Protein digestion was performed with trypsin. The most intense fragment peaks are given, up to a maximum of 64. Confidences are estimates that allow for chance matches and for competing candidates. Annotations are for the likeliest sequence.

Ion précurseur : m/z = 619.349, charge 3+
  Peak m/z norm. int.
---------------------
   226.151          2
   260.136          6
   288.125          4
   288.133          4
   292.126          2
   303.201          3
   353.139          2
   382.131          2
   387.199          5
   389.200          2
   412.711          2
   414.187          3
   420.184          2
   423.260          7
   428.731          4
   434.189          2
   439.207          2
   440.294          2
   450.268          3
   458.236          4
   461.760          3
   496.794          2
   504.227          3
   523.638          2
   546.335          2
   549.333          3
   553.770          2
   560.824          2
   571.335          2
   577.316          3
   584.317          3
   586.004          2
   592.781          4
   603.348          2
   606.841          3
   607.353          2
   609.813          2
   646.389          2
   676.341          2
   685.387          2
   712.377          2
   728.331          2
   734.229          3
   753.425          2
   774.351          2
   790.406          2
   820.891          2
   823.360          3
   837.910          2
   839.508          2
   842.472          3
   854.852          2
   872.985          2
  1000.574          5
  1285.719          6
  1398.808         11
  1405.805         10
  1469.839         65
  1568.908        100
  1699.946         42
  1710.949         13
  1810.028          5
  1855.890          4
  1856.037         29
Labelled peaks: a2 (260.136) | b2 (288.133) | y3 (303.201) | b3 (387.199) | b7++ (428.731) | int. VALR (440.294) | y4 (450.268) | b4 (458.236) | y15+++ (523.638) | y5 (549.333) | b5 (571.335) | b10++ (577.316) | y6 (646.389) | y10 (1000.574) | y12 (1285.719) | y13 (1398.808) | y14 (1469.839) | y15 (1568.908) | y16 (1699.946) | parent (1856.037)
Peptide call: (+57.02)-VMVALREPSLGPVFGVK
P(correct): 0.80
Also possible: VM(+57.02)VALREPSLGPVFGVK 0.05
The doubt is over which residue is modified.
Neutral mass: 1855.025 Da